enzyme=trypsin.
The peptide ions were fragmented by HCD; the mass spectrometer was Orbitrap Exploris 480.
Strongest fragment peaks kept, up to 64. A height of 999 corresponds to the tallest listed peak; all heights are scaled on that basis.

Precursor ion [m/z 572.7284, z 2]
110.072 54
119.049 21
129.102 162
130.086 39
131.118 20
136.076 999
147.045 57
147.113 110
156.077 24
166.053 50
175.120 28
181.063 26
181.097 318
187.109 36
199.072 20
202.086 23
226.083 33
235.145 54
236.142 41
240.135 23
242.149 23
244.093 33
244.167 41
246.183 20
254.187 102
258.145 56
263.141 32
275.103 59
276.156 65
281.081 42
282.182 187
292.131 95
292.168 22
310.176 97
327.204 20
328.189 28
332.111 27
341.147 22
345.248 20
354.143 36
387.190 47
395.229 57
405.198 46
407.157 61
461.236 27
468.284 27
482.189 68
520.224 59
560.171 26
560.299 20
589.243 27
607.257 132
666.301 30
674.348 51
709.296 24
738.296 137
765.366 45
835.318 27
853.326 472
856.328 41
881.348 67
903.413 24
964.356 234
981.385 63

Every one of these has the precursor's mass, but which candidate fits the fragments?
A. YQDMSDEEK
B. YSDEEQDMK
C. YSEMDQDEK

A: YQDMSDEEK. b and y ions matched in the spectrum: 10 for A, 2 for B and 3 for C.

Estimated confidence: secure, 99%
Assignments:
| m/z | ion |
|---|---|
| 129.10 | y1-H2O |
| 130.09 | y1-NH3 |
| 136.08 | Y immonium |
| 147.11 | y1 |
| 244.09 | int QD |
| 258.15 | y2-H2O |
| 275.10 | b2-NH3 |
| 276.16 | y2 |
| 292.13 | b2 |
| 332.11 | int SDE |
| 387.19 | y3-H2O |
| 405.20 | y3 |
| 407.16 | b3 |
| 482.19 | y8-H2O++ |
| 520.22 | y4 |
| 589.24 | y5-H2O |
| 607.26 | y5 |
| 738.30 | y6 |
| 835.32 | y7-H2O |
| 853.33 | y7 |
| 964.36 | y8-NH3 |
| 981.39 | y8 |